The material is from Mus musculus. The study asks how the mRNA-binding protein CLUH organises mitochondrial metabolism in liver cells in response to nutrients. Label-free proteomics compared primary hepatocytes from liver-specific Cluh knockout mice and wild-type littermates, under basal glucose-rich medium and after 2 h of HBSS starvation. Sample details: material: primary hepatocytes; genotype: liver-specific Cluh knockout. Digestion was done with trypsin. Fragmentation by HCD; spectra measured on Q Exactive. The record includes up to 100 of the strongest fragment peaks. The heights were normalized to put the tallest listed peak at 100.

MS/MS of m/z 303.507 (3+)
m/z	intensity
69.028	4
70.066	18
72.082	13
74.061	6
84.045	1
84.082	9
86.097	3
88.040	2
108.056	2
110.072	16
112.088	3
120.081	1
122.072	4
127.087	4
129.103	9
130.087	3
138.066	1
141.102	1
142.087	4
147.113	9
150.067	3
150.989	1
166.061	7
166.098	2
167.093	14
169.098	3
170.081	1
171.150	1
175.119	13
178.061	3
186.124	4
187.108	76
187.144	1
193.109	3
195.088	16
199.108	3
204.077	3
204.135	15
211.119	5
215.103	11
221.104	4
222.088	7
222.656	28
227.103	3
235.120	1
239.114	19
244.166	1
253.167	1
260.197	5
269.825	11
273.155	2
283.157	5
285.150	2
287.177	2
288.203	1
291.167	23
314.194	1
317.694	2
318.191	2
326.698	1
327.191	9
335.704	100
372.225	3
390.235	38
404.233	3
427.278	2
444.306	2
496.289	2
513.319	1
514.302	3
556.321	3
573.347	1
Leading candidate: THPEIRR
Chance of being right: 0.99
Elemental formula: C38H65N15O11
Theoretical neutral mass: 907.4988 Da
Bond coverage: 5 of 6
Residues whose order the peaks leave open: I5-R6
Matched peaks: imm P = 70.066 | a1 = 74.061 | imm E-H2O = 84.045 | imm L/I = 86.097 | imm H = 110.072 | imm R-NH3 = 112.088 | y1 = 175.119 | a2 = 211.119 | b2-H2O = 221.104 | y3^2+ = 222.656 | b2 = 239.114 | y6^3+ = 269.825 | y4^2+ = 287.177 | y2-NH3 = 314.194 | y5-H2O^2+ = 326.698 | y5-NH3^2+ = 327.191 | y5^2+ = 335.704 | y6^2+ = 404.233 | y3-NH3 = 427.278 | y3 = 444.306 | internal PEIR = 496.289 | y4-NH3 = 556.321 | y4 = 573.347